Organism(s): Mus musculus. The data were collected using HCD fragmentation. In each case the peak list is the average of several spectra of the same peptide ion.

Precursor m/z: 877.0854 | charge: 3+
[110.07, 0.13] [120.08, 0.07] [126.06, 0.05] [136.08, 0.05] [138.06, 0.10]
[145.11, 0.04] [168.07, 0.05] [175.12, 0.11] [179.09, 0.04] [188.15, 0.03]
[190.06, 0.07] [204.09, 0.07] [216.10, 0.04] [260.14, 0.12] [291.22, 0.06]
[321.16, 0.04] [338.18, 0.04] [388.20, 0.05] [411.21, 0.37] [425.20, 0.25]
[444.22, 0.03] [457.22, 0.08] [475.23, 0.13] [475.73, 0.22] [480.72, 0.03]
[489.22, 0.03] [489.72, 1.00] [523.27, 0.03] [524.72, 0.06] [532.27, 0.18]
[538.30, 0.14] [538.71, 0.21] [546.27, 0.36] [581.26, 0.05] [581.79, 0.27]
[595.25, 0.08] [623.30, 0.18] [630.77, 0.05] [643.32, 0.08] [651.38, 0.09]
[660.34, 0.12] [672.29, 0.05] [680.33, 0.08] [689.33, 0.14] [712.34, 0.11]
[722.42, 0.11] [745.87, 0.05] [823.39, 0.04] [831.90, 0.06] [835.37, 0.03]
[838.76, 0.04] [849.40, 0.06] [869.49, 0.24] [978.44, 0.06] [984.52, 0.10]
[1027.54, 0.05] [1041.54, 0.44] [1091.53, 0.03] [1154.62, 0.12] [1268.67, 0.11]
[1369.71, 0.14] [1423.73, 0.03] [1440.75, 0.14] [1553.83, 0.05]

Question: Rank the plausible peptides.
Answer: (+144.10)-DQSPAS(+79.97)HEIATNLGDFAISLYR
Estimated confidence: 99%
Alternatives: none in contention

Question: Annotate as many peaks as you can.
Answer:
mz,ion
110.07,imm H
120.08,imm F
136.08,imm Y
145.11,tag ion
175.12,y1
216.10,QS internal
260.14,b1
321.16,y2-NH3
338.18,y2
388.20,b2
425.20,b7-H3PO4++
457.22,b3-H2O
475.23,b3
489.72,b8-H3PO4++
538.30,y4
538.71,b8++
546.27,b9-H3PO4++
581.79,b10-H3PO4++
595.25,b9++
630.77,b10++
643.32,b5
651.38,y5
672.29,b11-H2O++
689.33,b12-H3PO4++
712.34,b6-H3PO4
722.42,y6
745.87,b13-H3PO4++
831.90,b15-H3PO4++
849.40,b7-H3PO4
869.49,y7
978.44,b8-H3PO4
984.52,y8
1041.54,y9
1091.53,b9-H3PO4
1154.62,y10
1268.67,y11
1369.71,y12
1423.73,y13-NH3
1440.75,y13
1553.83,y14

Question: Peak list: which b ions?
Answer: b1, b2, b3, b5, b8, b9 and b10.

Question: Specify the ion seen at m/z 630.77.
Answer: m/z 630.77 represents b10++, namely the first 10 residues (DQSPASHEIA), charge 2+.

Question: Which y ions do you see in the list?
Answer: y1, y2, y4, y5, y6, y7, y8, y9, y10, y11, y12, y13 and y14.